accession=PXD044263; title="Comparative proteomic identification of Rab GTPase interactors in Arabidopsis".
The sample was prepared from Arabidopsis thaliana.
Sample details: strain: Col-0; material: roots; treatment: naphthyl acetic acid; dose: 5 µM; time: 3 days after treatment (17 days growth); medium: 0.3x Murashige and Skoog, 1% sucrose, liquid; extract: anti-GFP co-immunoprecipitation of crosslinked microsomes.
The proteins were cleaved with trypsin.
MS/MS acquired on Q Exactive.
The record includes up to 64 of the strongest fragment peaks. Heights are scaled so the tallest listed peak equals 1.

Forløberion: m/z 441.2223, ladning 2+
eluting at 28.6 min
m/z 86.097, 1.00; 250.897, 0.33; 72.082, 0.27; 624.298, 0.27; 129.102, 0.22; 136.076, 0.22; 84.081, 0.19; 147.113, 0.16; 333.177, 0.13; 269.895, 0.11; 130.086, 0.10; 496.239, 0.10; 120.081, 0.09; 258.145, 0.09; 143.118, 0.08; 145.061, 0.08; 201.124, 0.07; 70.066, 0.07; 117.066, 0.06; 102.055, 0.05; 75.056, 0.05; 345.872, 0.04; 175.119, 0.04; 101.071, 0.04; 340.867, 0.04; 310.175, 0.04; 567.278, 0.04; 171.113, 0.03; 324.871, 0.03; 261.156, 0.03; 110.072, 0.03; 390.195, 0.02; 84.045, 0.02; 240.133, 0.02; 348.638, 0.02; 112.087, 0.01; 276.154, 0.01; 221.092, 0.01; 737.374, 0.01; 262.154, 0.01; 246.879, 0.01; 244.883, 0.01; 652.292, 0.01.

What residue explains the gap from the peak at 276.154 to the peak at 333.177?
Between the peaks lies a gap of 57.023, matching glycine (G), for which the residue mass is 57.021.

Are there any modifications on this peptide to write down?
No, none to report.

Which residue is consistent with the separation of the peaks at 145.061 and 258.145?
Measured gap 113.084 versus residue mass 113.084: a match to leucine or isoleucine (L/I).

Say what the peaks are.
y1 +K (147.113), y2 +E (276.154), y3 +G (333.177), y4 +Y (496.239), y5 +A (567.278), y6 +G (624.298), y7 +L (737.374), b2 +SG (145.061), b3 +L (258.145), y1-18 (129.102), y1-17 (130.086), b3-18 (240.133), a2 (117.066), internal-GL-28 (143.118), internal-GL (171.113), internal-YG (221.092), immonium E-18 (84.045), immonium K-17 (84.081), immonium L/I (86.097), immonium E (102.055), immonium Y (136.076)

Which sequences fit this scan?
- SGLGAYGEK	confident